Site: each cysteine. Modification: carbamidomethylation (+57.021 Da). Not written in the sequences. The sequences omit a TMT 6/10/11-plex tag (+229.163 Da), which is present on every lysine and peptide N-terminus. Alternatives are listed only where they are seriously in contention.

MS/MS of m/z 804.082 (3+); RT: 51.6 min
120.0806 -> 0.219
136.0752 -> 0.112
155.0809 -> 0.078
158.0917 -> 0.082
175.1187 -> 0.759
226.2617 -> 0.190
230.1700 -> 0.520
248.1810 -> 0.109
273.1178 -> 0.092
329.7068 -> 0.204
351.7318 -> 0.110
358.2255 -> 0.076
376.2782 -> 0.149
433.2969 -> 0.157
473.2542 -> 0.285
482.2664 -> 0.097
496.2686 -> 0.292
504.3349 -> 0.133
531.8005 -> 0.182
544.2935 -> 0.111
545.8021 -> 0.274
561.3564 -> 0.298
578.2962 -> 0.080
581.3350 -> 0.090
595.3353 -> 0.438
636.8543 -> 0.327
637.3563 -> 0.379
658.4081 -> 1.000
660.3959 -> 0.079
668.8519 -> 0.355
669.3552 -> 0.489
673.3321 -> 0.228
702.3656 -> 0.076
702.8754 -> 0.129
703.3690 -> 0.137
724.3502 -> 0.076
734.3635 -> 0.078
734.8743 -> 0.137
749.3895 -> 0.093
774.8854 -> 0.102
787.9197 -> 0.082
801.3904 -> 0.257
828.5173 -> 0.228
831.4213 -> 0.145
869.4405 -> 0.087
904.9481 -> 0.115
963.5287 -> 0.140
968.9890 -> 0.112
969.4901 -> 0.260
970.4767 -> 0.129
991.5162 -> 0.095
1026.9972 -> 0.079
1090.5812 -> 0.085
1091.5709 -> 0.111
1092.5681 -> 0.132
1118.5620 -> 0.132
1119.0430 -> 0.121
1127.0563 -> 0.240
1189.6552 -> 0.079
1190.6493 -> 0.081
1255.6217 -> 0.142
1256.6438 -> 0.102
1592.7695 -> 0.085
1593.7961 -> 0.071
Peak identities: 175.1187 is y1 | 749.3895 is y6 | 963.5287 is y8 | 482.2664 is y8^2 | 1092.5681 is y9 | 1255.6217 is y10 | 869.4405 is y14^2 | 969.4901 is y16^2 | 1026.9972 is y17^2 | 358.2255 is b1 | 473.2542 is b2 | 544.2935 is b3 | 673.3321 is b4 | 801.3904 is b5 | 578.2962 is b8^2 | 724.3502 is b10^2 | 774.8854 is b11^2 | 831.4213 is b12^2 | 904.9481 is b13^2 | 968.9890 is b14^2 | 1118.5620 is b17^2 | 158.0917 is y1-NH3 | 273.1178 is y2-NH3 | 120.0806 is Imm-F | 136.0752 is Imm-Y | 230.1700 is cleaved tag
Best hit: QDAEQPTRYETLFQALDR
Chance of being right: 0.90
Chemical formula: C102[13C]4H165N28[15N]O35 | Theoretical neutral mass: 2409.2127 Da | Bond coverage: 13 of 17 | Protein: Mitochondrial adenyl nucleotide antiporter SLC25A24 (SLC25A24, Q6NUK1) | Position in protein: 16-33

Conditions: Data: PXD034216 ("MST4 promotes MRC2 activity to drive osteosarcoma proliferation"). Species of origin: Homo sapiens. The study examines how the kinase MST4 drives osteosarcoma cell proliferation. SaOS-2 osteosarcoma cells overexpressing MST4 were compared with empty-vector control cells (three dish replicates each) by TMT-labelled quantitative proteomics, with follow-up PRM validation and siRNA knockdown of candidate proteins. Conditions of this sample: strain: SaOS-2; material: osteosarcoma cells; tmt mix: MST4 overexpression and empty vector control, three replicates each. The digestion used trypsin. Fragmentation: HCD; instrument: Orbitrap Fusion.